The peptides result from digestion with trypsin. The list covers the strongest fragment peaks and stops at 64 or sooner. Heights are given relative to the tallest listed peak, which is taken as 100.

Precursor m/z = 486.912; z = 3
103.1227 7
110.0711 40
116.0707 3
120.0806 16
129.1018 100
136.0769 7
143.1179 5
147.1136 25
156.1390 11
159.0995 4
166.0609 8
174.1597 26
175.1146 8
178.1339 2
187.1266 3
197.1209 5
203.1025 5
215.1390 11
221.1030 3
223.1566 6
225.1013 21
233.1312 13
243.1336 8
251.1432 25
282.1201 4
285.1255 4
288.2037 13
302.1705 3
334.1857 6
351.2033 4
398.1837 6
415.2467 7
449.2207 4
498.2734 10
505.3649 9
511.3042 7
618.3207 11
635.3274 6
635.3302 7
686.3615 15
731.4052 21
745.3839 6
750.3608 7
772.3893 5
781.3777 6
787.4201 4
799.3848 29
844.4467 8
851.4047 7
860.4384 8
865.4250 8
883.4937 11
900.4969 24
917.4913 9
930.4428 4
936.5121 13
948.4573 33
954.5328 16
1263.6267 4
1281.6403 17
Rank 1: LHM(ox)LPTDHFGFK
Assignment confidence: 0.95
Modified residues: oxidation on M3; Formula: C68H99N17O17S; Monoisotopic mass: 1457.7126 Da; Matched intensity: 41%; Neutral mass: 1457.714 Da; Cleavage: one end was not made by the enzyme; Order not fixed by the main ion series: H2-M3, G10-F11
What each peak is: y1-H2O+ (129.1018), immonium H (110.0711), y8+ (948.4573), y1+ (147.1136), y11-CH4SO+ (1281.6403), immonium F (120.0806), y4+ (498.2734), y7+ (851.4047), y5+ (635.3302), y6+ (750.3608), b3+ (398.1837), b3-CH4SO+ (334.1857), a2+ (223.1566), y3+ (351.2033), y8-H2O+ (930.4428), y11+++ (449.2207)